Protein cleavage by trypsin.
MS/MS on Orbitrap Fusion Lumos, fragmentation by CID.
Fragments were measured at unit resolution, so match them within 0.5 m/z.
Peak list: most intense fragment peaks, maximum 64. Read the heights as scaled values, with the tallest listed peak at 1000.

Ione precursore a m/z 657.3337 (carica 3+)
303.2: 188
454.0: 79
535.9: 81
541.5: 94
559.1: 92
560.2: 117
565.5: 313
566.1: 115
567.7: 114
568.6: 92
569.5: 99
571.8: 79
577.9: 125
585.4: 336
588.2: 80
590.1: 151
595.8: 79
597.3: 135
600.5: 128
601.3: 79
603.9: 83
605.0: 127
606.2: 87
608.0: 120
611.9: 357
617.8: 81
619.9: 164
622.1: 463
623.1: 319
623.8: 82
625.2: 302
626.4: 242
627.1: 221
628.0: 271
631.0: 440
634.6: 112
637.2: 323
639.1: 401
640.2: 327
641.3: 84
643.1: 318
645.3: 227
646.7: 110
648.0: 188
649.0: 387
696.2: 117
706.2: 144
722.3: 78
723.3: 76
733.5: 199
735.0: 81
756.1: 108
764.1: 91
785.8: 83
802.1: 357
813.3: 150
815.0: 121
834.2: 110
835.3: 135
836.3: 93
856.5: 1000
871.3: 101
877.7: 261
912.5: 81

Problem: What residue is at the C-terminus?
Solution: The residue is arginine (R).

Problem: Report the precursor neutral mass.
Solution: Mass (neutral) 1968.979 Da, computed as (m/z − 1.00728) × 3.

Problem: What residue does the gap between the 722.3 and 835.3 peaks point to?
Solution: Gap of 113.0 observed, consistent with residue mass 113.1 for leucine or isoleucine (L/I).

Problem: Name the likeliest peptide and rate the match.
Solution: TDKDVYIIDENVFDKR (prob. 99%)

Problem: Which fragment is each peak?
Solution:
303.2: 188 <y2>
454.0: 79 <y7^2>
535.9: 81 <n/a>
541.5: 94 <n/a>
559.1: 92 <n/a>
560.2: 117 <n/a>
565.5: 313 <y4>
566.1: 115 <n/a>
567.7: 114 <n/a>
568.6: 92 <n/a>
569.5: 99 <n/a>
571.8: 79 <n/a>
577.9: 125 <n/a>
585.4: 336 <y14^3>
588.2: 80 <n/a>
590.1: 151 <n/a>
595.8: 79 <n/a>
597.3: 135 <n/a>
600.5: 128 <n/a>
601.3: 79 <n/a>
603.9: 83 <n/a>
605.0: 127 <n/a>
606.2: 87 <n/a>
608.0: 120 <n/a>
611.9: 357 <n/a>
617.8: 81 <n/a>
619.9: 164 <n/a>
622.1: 463 <n/a>
623.1: 319 <n/a>
623.8: 82 <n/a>
625.2: 302 <y10^2>
626.4: 242 <n/a>
627.1: 221 <n/a>
628.0: 271 <n/a>
631.0: 440 <n/a>
634.6: 112 <n/a>
637.2: 323 <n/a>
639.1: 401 <n/a>
640.2: 327 <n/a>
641.3: 84 <n/a>
643.1: 318 <n/a>
645.3: 227 <n/a>
646.7: 110 <n/a>
648.0: 188 <n/a>
649.0: 387 <n/a>
696.2: 117 <n/a>
706.2: 144 <n/a>
722.3: 78 <b6>
723.3: 76 <n/a>
733.5: 199 <n/a>
735.0: 81 <n/a>
756.1: 108 <y12^2>
764.1: 91 <n/a>
785.8: 83 <n/a>
802.1: 357 <n/a>
813.3: 150 <n/a>
815.0: 121 <n/a>
834.2: 110 <n/a>
835.3: 135 <b7>
836.3: 93 <b7 isotope>
856.5: 1000 <n/a>
871.3: 101 <n/a>
877.7: 261 <y14^2>
912.5: 81 <n/a>

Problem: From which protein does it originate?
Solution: Methionine-rich storage protein (PMACD_LOCUS13816, A0A821WXE3, Pieris macdunnoughi), residues 198 to 213.

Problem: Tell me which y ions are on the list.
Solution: y2, y4, y7, y10, y12 and y14.